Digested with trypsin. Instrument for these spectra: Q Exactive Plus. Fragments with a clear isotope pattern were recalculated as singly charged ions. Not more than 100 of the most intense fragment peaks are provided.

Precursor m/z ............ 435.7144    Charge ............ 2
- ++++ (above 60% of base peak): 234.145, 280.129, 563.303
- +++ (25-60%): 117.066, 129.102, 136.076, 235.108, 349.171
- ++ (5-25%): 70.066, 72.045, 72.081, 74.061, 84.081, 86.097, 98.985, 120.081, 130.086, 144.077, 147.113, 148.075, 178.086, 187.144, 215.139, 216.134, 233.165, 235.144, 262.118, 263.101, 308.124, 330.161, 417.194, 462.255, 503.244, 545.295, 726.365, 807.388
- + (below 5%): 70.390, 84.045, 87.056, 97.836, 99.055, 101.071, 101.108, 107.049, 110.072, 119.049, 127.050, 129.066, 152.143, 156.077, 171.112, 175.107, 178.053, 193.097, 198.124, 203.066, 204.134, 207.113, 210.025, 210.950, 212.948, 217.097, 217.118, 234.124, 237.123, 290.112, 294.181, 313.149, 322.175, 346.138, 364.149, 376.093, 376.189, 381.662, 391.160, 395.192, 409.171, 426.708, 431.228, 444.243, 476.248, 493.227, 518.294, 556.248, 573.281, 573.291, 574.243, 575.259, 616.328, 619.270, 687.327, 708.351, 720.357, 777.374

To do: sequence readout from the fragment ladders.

Neutral precursor mass: 869.414 Da, from m/z 435.7144 at charge 2+.

y ions: C-terminus first, starting mass water plus a proton (19.018):
y1 147.113: +128.095 = K
y2 234.145: +87.032 = S
y3 349.171: +115.026 = D
y4 462.255: +113.084 = L/I
y5 563.303: +101.048 = T
y6 726.365: +163.062 = Y
Interval from the last y ion to the full peptide (MH+): 144.06 = a mass that would fit G + S

b ions, from the N-terminus, starting at a proton (1.007):
b(n) 308.124: +307.117 = residues left unassigned
b(n) 409.171: +101.047 = T

Result: {144.06}YTLDSK, incomplete where a mass is shown. L stands for leucine or isoleucine, which have the same mass.

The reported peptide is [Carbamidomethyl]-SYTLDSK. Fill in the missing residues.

The gap of 144.06 is [Carbamidomethyl]-S, calculated 144.053.
The whole peptide comes to 869.413 Da, against 869.414 measured.

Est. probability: 0.85
Annotation: 74.06 (imm. T), 84.08 (imm. K-NH3), 86.10 (imm. L/I), 101.11 (imm. K), 117.07 (a1), 129.10 (y1-H2O), 130.09 (y1-NH3), 136.08 (imm. Y), 147.11 (y1), 187.14 (int TL-CO), 203.07 (int DS), 215.14 (int TL), 216.13 (y2-H2O), 217.12 (y2-NH3), 234.15 (y2), 280.13 (a2), 290.11 (b2-H2O), 308.12 (b2), 349.17 (y3), 391.16 (b3-H2O), 409.17 (b3), 417.19 (int TLDS), 426.71 (parent-H2O^2), 444.24 (y4-H2O), 462.26 (y4), 493.23 (int YTLD), 545.30 (y5-H2O), 563.30 (y5), 619.27 (b5-H2O), 708.35 (y6-H2O), 726.37 (y6)